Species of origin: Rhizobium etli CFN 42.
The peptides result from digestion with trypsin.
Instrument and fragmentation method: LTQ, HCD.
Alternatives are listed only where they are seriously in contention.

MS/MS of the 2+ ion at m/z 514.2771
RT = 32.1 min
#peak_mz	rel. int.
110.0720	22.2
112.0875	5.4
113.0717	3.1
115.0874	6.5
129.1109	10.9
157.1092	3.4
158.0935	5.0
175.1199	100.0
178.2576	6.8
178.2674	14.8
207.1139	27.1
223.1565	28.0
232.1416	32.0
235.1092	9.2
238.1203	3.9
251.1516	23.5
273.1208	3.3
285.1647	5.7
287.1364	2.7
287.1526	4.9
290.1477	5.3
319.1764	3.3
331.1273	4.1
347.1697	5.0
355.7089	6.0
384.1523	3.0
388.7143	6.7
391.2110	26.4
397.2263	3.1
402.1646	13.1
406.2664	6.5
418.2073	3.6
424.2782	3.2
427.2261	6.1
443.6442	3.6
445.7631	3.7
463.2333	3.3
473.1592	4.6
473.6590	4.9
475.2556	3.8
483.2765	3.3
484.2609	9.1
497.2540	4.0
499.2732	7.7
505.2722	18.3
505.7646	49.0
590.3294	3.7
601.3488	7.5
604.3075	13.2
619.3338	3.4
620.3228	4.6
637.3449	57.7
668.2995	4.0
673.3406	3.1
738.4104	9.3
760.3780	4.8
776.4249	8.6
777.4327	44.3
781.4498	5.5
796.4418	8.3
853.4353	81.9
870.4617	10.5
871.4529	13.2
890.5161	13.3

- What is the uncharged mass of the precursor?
  Take the m/z, subtract 1.00728, multiply what remains by 2, and you get 1026.540 Da.

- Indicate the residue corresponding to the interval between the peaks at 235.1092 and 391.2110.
  It works out to 156.1018, which fits arginine (R) (residue mass 156.1011).

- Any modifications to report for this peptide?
  No, nothing to report.

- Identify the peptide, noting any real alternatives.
  SFRPLHDR
Confidence in the match: highly likely, 95%

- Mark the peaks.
  * 175.12 = y_1
* 290.15 = y_2
* 637.34 = y_5
* 319.18 = y_5++
* 397.23 = y_6++
* 235.11 = b_2
* 391.21 = b_3
* 601.35 = b_5
* 738.41 = b_6
* 853.44 = b_7
* 427.23 = b_7++
* 157.11 = y_1-H2O
* 158.09 = y_1-NH3
* 273.12 = y_2-NH3
* 619.33 = y_5-H2O
* 620.32 = y_5-NH3
* 776.42 = y_6-NH3
* 388.71 = y_6-NH3++
* 207.11 = a_2
* 505.27 = prec-H2O++
* 505.76 = prec-NH3++
* 223.16 = internal-LH-CO
* 251.15 = internal-LH
* 463.23 = internal-PLHD
* 110.07 = imm. H
* 112.09 = imm. R-NH3

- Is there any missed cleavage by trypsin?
  No.

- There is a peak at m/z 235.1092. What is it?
  The identity of the m/z 235.1092 peak is b_2: the first 2 residues (SF), charge 1+.